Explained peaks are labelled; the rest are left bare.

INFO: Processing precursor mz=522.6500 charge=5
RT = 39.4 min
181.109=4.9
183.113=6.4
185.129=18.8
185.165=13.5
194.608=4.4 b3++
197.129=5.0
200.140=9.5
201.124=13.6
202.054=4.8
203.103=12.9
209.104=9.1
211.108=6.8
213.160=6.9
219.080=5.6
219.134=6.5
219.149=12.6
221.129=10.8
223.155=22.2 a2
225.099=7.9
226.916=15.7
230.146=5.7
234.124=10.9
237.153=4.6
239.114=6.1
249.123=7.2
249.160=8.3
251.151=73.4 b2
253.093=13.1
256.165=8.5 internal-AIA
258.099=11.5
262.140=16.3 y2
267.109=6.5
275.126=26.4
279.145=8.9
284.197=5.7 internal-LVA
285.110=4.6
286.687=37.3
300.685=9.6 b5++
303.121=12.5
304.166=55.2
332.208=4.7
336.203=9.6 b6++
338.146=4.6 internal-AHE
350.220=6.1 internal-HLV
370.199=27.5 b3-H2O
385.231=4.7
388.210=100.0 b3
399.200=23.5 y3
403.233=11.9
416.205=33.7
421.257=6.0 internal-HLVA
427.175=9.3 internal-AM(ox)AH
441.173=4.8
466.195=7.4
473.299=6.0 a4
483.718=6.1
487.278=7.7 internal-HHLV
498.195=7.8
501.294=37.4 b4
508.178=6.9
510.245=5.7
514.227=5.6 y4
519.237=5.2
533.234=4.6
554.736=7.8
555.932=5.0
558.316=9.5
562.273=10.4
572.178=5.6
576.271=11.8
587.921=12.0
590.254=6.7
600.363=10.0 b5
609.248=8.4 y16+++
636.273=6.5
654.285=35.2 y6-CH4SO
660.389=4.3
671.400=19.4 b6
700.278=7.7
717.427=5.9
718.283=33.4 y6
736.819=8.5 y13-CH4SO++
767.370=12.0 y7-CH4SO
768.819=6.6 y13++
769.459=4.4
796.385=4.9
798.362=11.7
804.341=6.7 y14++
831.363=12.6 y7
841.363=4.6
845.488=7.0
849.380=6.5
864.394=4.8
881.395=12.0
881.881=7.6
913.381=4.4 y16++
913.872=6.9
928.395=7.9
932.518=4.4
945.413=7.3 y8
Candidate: IHHLVAIAM(ox)AHEMGHNLGM(ox)DHDK
Conf.: 90%
Also possible: IHHLVAIAMAHEM(ox)GHNLGM(ox)DHDK (5%)
Mods: oxidation on M9 and oxidation on M19 | Formula: C110H173N35O33S3 | Precursor error: +1.5 ppm | Intensity explained: 45% | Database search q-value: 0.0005 | Neutral mass: 2608.214 Da | Order taken from the database: I1-H2, A8-M9, H11-H15, G18-M19, D22-K23

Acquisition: Proteins were proteolysed with trypsin. Mass spectrometer: Orbitrap Exploris 480. Fragmentation method: HCD.